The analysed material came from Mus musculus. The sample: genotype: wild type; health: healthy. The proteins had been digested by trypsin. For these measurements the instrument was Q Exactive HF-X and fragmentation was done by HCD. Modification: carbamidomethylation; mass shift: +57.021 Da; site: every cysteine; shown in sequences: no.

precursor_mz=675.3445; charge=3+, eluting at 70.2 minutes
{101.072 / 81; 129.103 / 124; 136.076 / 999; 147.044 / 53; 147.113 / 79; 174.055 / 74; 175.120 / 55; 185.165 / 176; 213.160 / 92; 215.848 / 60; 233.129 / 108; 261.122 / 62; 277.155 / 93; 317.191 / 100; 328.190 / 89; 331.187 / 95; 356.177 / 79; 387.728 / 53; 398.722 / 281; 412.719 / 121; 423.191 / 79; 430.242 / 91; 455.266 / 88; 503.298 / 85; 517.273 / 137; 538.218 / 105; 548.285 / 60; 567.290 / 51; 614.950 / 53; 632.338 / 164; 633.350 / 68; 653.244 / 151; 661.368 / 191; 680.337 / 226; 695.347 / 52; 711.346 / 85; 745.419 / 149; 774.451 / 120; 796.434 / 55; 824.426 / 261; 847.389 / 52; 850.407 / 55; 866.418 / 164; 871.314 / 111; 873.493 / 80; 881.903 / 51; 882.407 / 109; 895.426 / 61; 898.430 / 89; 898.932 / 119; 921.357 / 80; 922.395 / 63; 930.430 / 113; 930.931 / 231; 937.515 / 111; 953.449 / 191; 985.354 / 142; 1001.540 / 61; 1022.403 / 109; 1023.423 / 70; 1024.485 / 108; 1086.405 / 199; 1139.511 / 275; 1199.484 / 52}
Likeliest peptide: TSHQLQEAQQQLESLQR, very likely, 90%
PTMs: none | Theoretical neutral mass: 2023.0083 Da | Matched intensity: 11% | Source protein: EF-hand calcium-binding domain-containing protein 4B (Cracr2a, Q3UP38) | Position in protein: 316-332 | Precursor neutral mass: 2023.012 Da
Peaks accounted for: Q immonium = 101.072, y(1) = 175.120, y(4) = 503.298, b(5) = 567.290, y(5) = 632.338, b(6) = 695.347, y(6) = 745.419, y(7) = 873.493, b(8) = 895.426, y(8) = 1001.540
Probably mixed in: VLDASWYSPGTR (2+, m/z 676.34): b(2) = 213.160, b(3) = 328.190, y(4) = 430.242, y(5) = 517.273, y(6) = 680.337, y(7) = 866.418, y(8) = 953.449, y(9) = 1024.485, y(10) = 1139.511